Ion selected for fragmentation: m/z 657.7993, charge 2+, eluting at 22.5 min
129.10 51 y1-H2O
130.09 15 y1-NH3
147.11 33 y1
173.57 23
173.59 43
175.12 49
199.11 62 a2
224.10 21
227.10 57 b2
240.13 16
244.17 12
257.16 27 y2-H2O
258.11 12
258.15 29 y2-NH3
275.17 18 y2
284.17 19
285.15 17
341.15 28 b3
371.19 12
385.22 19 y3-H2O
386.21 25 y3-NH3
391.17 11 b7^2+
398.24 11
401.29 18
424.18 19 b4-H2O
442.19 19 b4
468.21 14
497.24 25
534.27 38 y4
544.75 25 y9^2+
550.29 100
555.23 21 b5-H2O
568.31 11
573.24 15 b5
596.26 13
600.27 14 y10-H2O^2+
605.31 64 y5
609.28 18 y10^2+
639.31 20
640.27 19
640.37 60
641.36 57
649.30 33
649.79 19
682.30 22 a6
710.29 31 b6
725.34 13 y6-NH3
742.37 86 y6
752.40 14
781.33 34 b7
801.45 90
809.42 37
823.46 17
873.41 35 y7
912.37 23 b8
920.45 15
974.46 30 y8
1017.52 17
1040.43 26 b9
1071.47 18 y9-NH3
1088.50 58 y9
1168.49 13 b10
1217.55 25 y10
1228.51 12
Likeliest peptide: PENTMHAMQQK (high, 99%)
Molecular formula: C53H87N17O18S2 | Theoretical neutral mass: 1313.5856 Da | Precursor error: -1.2 ppm | Share of listed intensity explained: 55% | Backbone bonds with an ion: 10 of 10 | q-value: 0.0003 | From protein: Alpha-actinin-1 (Actn1, Q7TPR4) | Protein positions: 302-312 | Measured neutral mass: 1313.584 Da

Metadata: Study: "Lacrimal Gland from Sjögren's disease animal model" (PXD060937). In terms of species, the sample is from Mus musculus. Lacrimal glands lysed in 8 M urea buffer, sonicated; 200 µg protein digested with trypsin/Lys-C on S-Trap; nanoLC (C18, 120 min gradient) on Orbitrap Fusion, DDA top-20 HCD, label-free quantitation. Sample conditions: material: lacrimal gland; strain: NOR/LtJ (NOD-derived); health: Sjögren's disease model (dry eye); time: 38 weeks of age; extract: urea lysate, S-Trap tryptic digest. The sample was digested using trypsin. Setup: Orbitrap Fusion ETD, HCD.